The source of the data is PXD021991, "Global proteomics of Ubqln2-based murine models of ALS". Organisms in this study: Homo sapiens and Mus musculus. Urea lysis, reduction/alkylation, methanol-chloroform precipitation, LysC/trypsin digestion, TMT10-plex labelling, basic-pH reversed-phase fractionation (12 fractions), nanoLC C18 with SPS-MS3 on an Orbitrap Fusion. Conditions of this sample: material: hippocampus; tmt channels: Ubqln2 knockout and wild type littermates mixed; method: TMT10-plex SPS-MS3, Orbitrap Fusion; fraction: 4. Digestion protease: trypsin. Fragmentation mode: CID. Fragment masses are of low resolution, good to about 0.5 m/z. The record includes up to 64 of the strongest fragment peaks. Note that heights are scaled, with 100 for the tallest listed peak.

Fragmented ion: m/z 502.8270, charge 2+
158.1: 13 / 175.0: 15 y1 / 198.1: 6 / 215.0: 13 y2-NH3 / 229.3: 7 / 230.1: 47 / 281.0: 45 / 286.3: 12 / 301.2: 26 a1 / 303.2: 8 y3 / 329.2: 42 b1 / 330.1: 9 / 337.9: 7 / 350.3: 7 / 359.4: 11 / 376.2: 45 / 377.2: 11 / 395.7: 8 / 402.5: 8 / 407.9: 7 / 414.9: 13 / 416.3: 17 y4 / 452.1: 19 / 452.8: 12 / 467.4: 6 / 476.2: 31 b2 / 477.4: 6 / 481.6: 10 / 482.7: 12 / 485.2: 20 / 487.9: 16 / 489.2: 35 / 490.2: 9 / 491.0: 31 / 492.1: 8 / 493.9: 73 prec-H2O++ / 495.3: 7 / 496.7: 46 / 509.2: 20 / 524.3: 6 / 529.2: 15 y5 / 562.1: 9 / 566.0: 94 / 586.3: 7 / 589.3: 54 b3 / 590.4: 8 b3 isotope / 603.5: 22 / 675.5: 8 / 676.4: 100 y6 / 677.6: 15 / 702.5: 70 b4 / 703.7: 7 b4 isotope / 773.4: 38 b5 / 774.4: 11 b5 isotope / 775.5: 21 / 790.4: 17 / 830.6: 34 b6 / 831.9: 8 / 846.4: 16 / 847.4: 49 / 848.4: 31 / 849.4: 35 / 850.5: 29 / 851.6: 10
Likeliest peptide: [TMT6plex]-VFLLAGR
Certainty: almost certain, 99%
Mods: a TMT 6/10/11-plex tag on the N-terminus | Monoisotopic mass: 1003.6381 Da | Matched intensity: 39% | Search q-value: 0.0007 | Stretches of unproven order: none